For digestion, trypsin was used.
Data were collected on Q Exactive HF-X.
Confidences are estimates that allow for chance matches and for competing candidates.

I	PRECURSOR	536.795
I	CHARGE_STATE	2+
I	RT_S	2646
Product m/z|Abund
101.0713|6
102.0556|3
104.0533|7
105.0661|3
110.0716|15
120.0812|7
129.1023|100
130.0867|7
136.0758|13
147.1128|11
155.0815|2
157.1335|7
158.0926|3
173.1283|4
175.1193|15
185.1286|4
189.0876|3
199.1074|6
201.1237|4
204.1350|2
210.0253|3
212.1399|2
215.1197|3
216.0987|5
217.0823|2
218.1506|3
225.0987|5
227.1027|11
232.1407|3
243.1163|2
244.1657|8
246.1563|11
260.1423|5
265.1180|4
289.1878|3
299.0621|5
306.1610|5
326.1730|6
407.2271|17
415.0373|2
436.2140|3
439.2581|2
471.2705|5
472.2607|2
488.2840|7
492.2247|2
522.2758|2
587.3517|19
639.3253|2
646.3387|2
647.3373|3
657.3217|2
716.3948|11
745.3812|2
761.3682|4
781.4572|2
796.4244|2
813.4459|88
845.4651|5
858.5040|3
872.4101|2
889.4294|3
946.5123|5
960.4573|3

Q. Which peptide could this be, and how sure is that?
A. MKPEVLEAR
Estimated confidence: 99%

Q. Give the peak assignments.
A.
y1: 175.1193
y2: 246.1563
y4: 488.2840
y5: 587.3517
y6: 716.3948
y7: 813.4459
y7++: 407.2271
y8++: 471.2705
b2: 260.1423
y1-NH3: 158.0926
y7-NH3: 796.4244
b2-NH3: 243.1163
int(PEV): 326.1730
int(PEVL): 439.2581
imm E: 102.0556
imm M: 104.0533
Likely also present: LAQDDELAAK, charge 2, m/z 537.28; its peaks: y1 147.1128, b2 185.1286, y2 218.1506, y3 289.1878, y6 646.3387, y7 761.3682, y8 889.4294